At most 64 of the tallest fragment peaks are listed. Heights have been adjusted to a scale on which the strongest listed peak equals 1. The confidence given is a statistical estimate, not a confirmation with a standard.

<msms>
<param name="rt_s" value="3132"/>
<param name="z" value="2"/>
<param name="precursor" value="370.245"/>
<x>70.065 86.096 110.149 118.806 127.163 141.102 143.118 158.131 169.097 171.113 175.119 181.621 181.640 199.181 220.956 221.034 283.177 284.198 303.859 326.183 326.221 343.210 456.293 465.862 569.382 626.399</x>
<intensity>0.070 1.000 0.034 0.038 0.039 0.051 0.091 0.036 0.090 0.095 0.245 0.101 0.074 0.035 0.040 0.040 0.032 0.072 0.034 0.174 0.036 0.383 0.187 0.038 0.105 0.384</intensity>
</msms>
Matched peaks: y1 175.119; y3 343.210; y4 456.293; y5 569.382; y6 626.399; b2 171.113; b3 284.198; y3-NH3 326.183; a2 143.118; int(PA-CO) 141.102; int(PA) 169.097; imm. P 70.065; imm. L/I 86.096
Best hit: LGLLPAR
Chance of being right: 0.98
Elemental formula: C34H62N10O8
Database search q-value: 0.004
Measured neutral mass: 738.475 Da
Residues the ladder does not order: P5-A6

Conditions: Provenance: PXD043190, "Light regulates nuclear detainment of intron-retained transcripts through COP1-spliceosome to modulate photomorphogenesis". The sample was obtained from Arabidopsis thaliana. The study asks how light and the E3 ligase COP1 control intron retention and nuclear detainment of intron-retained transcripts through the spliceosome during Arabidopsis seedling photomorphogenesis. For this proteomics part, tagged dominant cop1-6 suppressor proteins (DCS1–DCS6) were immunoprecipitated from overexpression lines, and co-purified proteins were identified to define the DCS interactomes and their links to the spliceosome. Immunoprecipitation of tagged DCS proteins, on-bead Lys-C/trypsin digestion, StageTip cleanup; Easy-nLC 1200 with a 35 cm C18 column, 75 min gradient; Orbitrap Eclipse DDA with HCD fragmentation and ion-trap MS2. The digest was prepared with trypsin. Fragmentation used: HCD.